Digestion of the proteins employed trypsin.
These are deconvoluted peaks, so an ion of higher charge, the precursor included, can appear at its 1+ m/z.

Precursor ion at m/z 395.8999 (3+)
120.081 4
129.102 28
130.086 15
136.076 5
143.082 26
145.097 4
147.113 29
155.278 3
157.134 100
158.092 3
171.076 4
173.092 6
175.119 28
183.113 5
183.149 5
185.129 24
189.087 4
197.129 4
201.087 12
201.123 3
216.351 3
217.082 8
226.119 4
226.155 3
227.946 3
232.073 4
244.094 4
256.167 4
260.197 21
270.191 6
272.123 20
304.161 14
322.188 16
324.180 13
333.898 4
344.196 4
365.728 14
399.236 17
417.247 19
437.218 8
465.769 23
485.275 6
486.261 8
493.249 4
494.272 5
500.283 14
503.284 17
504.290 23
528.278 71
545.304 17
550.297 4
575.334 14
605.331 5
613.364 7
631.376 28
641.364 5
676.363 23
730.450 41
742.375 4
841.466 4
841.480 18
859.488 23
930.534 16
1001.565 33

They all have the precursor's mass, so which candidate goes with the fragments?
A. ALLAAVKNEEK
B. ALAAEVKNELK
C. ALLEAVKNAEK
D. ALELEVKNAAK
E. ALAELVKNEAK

It is B, ALAAEVKNELK. The number of matched b and y ions is 3 for A, 13 for B, 3 for C, 4 for D and 6 for E.

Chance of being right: 99%
Fragment matches: y1-H2O = 129.102; y1-NH3 = 130.086; int. AA = 143.082; y1 = 147.113; a2 = 157.134; int. AE-CO = 173.092; b2 = 185.129; int. AE = 201.087; int. NE = 244.094; b3 = 256.167; y2 = 260.197; int. AAE = 272.123; y6++ = 365.728; b8++ = 399.236; y8++ = 465.769; y4-H2O = 485.275; y4-NH3 = 486.261; y4 = 503.284; y5-H2O = 613.364; y5 = 631.376; y6 = 730.450; y7-H2O = 841.480; y7 = 859.488; y8 = 930.534; y9 = 1001.565